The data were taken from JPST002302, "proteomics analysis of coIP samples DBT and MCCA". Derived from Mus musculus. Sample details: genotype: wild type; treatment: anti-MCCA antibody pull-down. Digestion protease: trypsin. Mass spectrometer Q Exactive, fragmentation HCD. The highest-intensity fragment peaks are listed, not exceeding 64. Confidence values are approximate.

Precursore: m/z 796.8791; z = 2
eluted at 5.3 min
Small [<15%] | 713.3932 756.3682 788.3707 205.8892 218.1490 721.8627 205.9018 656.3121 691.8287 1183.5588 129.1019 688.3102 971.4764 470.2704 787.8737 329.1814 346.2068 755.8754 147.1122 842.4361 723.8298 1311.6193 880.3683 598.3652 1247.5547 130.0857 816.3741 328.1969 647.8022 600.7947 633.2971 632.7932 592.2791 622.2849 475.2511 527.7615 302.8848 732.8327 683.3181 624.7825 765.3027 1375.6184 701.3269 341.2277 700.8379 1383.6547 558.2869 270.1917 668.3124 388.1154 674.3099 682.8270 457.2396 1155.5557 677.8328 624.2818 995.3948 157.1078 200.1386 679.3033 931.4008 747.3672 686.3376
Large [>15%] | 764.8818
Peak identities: 147.1122 = y1+ +K; 218.1490 = y2+ +A; 346.2068 = y3+ +Q; 475.2511 = y4+ +E; 622.2849 = y5+ +M[Oxidation]; 880.3683 = y7+ +EE; 995.3948 = y8+ +D; 732.8327 = y12++; 598.3652 = b5+; 713.3932 = b6+ +D; 842.4361 = b7+ +E; 971.4764 = b8+ +E; 1247.5547 = b10+ +M[Oxidation]E; 624.2818 = b10++; 1375.6184 = b11+ +Q; 688.3102 = b11++; 723.8298 = b12++ +A; 129.1019 = y1-H2O+; 130.0857 = y1-NH3+; 200.1386 = y2-H2O+; 329.1814 = y3-NH3+; 457.2396 = y4-H2O+; 816.3741 = y7-CH4SO+; 931.4008 = y8-CH4SO+; 700.8379 = y12-CH4SO++; 1183.5588 = b10-CH4SO+; 1311.6193 = b11-CH4SO+; 679.3033 = b11-H2O++; 764.8818 = prec-CH4SO++; 787.8737 = prec-H2O++; 788.3707 = prec-NH3++; 624.7825 = b10++ isotope
Interpretation: KLAEK[Formyl]DEEM[Oxidation]EQAK
Assignment confidence: long shot
Alternatives: [Formyl]-KLAEKDEEM[Oxidation]EQAK (long shot); K[Formyl]LAEKDEEM[Oxidation]EQAK (long shot)
Measured neutral mass: 1591.744 Da